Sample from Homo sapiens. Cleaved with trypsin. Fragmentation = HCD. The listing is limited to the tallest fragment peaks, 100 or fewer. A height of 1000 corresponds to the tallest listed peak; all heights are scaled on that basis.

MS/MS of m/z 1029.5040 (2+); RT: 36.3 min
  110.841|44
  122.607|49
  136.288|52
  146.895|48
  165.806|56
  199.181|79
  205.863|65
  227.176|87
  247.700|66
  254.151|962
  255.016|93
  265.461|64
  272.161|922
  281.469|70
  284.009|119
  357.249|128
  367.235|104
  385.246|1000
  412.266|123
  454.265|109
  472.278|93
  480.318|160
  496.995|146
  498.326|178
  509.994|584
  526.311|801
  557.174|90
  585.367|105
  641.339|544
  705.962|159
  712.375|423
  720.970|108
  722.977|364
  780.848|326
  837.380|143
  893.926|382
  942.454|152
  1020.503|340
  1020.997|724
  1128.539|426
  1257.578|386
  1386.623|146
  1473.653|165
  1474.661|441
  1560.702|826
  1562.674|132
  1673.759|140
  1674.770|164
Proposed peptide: GTILISSEEGETEAN[+0.9840]NHKK (high)
PTMs: deamidation on N15; Formula: C85H140N24O35; Monoisotopic mass: 2056.9913 Da; Intensity explained: 77%; From protein: SUMO-activating enzyme subunit 2 (UBA2, Q9UBT2); Protein positions: 487-505; Measured neutral mass: 2056.993 Da; Order taken from the database: G1-I3, G10-E11, T12-E13, H17-K19
Fragment assignments:
| m/z | ion |
|---|---|
| 199.18 | internal IL-CO |
| 227.18 | internal IL |
| 254.15 | b3-H2O |
| 272.16 | b3 |
| 357.25 | a4 |
| 367.24 | b4-H2O |
| 385.25 | b4 |
| 412.27 | y3 |
| 480.32 | b5-H2O |
| 498.33 | b5 |
| 526.31 | y4 |
| 585.37 | b6 |
| 641.34 | y5 |
| 712.38 | y6 |
| 780.85 | y14^2+ |
| 837.38 | y15^2+ |
| 893.93 | y16^2+ |
| 942.45 | y8 |
| 1020.50 | precursor-H2O^2+ |
| 1021.00 | precursor-NH3^2+ |
| 1128.54 | y10 |
| 1257.58 | y11 |
| 1386.62 | y12 |
| 1473.65 | y13 |
| 1560.70 | y14 |
| 1673.76 | y15 |
| 1674.77 | y15 isotope |